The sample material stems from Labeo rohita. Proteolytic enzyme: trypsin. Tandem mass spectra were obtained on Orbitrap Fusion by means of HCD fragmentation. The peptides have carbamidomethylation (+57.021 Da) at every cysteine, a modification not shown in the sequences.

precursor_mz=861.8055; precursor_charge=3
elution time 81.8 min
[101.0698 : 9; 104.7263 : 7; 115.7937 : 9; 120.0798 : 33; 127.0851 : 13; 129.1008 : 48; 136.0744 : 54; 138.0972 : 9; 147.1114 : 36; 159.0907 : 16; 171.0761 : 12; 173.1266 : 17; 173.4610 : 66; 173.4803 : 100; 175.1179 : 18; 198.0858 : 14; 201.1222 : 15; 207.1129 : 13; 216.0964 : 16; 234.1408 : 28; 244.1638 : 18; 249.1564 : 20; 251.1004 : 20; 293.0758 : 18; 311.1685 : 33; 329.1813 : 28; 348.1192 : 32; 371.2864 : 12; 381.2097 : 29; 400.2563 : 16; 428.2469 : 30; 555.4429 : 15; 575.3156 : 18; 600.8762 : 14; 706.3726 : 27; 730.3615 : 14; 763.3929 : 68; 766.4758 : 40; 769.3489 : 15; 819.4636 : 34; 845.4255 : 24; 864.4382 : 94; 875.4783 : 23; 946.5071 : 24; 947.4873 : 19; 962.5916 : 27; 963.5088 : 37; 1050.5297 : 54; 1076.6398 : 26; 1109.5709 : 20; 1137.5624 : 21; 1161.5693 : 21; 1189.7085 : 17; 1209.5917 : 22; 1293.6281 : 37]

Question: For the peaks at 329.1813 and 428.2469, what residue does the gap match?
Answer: Observed difference: 99.0656. Matching residue: valine (V). Residue mass: 99.0684.

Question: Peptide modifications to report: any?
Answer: No, none to report.

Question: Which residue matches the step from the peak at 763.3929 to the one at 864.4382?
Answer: For a gap of 101.0453, the match is threonine (T), with residue mass 101.0477.

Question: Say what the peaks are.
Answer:
* 147.1114 = y1 +K
* 234.1408 = y2 +S
* 381.2097 = y3 +F
* 706.3726 = y6 +PDL
* 763.3929 = y7 +G
* 864.4382 = y8 +T
* 963.5088 = y9 +V
* 1050.5297 = y10 +S
* 1293.6281 = y12 +DQ
* 216.0964 = b3 +GAS
* 329.1813 = b4 +L
* 428.2469 = b5 +V
* 766.4758 = b8 +KPL
* 962.5916 = b10 +PV
* 1076.6398 = b11 +N
* 1189.7085 = b12 +L
* 129.1008 = y1-H2O
* 1161.5693 = y11-NH3
* 198.0858 = b3-H2O
* 311.1685 = b4-H2O
* 101.0698 = a2
* 173.1266 = int SL-CO
* 201.1222 = int SL
* 120.0798 = immonium F

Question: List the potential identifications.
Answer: GASLVKPLPVNLTDQSVTGPDLFSK (confidence 99%)

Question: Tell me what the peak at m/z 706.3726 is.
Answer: The identity of the m/z 706.3726 peak is y6: the last 6 residues (PDLFSK), charge 1+.